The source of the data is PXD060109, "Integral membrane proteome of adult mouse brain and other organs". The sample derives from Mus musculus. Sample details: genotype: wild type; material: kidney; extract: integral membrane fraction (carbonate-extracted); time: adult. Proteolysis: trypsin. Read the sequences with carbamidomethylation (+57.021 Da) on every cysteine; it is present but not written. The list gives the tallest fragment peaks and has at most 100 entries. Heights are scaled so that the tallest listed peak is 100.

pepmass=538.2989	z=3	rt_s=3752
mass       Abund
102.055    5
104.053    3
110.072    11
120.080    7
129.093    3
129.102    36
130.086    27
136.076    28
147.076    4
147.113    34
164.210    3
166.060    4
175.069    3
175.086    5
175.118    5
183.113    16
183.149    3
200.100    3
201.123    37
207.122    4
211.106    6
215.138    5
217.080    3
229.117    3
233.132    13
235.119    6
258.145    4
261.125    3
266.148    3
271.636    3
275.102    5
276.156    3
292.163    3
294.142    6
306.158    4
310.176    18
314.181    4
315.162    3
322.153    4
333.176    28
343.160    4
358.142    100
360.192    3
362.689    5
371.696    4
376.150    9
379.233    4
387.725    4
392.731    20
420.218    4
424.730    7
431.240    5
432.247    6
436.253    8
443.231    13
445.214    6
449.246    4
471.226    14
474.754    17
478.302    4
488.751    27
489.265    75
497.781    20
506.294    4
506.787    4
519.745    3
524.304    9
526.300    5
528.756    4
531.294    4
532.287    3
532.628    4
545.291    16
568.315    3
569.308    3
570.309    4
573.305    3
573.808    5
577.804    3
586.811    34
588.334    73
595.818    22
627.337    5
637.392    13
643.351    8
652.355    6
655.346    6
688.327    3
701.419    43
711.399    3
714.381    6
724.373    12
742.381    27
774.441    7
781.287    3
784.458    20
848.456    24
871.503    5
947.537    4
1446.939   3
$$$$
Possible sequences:
1. SSNRPLSPHLTIYK [confident]
PTMs: none; Calculated mass: 1611.8733 Da; Mass error: +1.0 ppm; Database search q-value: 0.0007; Protein: Succinate dehydrogenase cytochrome b560 subunit, mitochondrial (Sdhc, Q9CZB0); Protein positions: 47-60; Measured neutral mass: 1611.875 Da; Peptide ends: one end was not made by the enzyme; Residues the ladder does not order: N3-R4
Fragment annotation: 110.072 -> immonium H, 129.102 -> y1-H2O, 130.086 -> y1-NH3, 136.076 -> immonium Y, 147.076 -> a2, 147.113 -> y1, 175.069 -> b2, 261.125 -> a3, 271.636 -> b5++, 292.163 -> y2-H2O, 310.176 -> y2, 362.689 -> b7-H2O++, 371.696 -> b7++, 387.725 -> y6++, 420.218 -> b8++, 436.253 -> y7++, 445.214 -> b4, 449.246 -> internal PHLT, 488.751 -> b9++, 506.294 -> y4-H2O, 524.304 -> y4, 532.287 -> precursor-H2O+++, 532.628 -> precursor-NH3+++, 545.291 -> b10++, 586.811 -> b11-H2O++, 595.818 -> b11++, 637.392 -> y5, 643.351 -> b12-H2O++, 652.355 -> b12++, 655.346 -> b6, 711.399 -> y12-NH3++, 714.381 -> a7, 724.373 -> b7-H2O, 742.381 -> b7, 774.441 -> y6, 871.503 -> y7